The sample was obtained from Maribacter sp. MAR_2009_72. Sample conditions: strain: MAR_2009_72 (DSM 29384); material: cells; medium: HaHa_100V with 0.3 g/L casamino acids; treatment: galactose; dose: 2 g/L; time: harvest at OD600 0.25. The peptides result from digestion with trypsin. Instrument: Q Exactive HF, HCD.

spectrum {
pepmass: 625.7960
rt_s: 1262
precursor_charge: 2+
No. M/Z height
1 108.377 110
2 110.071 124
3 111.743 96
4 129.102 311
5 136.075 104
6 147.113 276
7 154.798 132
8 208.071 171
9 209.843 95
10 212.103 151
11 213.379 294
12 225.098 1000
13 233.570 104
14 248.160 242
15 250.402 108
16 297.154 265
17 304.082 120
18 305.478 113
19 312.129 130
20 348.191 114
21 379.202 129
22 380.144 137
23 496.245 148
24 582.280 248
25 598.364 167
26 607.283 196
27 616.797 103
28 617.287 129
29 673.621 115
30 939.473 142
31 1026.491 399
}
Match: SHSTNMTMLTK
Certainty: secure
Runners-up: none in contention
Chemical formula: C50H87N15O18S2
Calculated monoisotopic mass: 1249.5795 Da
Precursor mass error: -1.6 ppm
Share of listed intensity explained: 50%
Cleavages seen: 5 of 10
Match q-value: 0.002
Measured neutral mass: 1249.577 Da
Order not shown by the fragments: T4-L9
Peak identities: 110.07 H immonium, 129.10 y_1-H2O+, 147.11 y_1+, 225.10 b_2+, 248.16 y_2+, 312.13 b_3+, 582.28 y_10++, 616.80 p-H2O++, 617.29 p-NH3++, 1026.49 y_9+